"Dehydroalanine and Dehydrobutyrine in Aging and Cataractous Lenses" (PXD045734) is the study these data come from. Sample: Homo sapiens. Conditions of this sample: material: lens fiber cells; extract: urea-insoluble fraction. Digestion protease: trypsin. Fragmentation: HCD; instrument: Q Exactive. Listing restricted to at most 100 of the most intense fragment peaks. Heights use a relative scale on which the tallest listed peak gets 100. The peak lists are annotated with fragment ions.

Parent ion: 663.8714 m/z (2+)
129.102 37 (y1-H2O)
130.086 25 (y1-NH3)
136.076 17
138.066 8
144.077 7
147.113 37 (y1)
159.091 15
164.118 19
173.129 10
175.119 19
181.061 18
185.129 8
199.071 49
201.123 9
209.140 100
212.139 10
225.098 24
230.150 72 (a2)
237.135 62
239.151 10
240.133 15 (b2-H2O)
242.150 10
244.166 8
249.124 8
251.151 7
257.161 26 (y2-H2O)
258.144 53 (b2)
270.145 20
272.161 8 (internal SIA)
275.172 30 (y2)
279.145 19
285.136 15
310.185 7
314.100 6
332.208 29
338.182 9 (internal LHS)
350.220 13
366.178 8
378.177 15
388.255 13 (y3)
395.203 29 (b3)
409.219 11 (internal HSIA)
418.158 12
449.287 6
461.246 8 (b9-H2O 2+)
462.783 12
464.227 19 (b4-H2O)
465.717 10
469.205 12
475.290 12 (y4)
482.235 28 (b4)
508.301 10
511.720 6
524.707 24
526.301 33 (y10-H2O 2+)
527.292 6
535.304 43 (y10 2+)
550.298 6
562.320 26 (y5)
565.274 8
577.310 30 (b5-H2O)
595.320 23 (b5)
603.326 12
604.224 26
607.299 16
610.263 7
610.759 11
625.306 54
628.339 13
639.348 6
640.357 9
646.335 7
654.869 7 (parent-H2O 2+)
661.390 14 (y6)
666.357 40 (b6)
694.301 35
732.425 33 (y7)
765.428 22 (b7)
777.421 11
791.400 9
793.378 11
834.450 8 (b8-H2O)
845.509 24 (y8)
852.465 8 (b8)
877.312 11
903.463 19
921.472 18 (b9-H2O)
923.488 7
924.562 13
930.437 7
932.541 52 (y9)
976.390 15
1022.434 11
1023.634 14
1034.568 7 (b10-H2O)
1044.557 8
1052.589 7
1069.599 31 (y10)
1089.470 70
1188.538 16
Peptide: (cam)-SLHSIAVSSIQK
Assignment confidence: 0.70
Precursor neutral mass: 1325.728 Da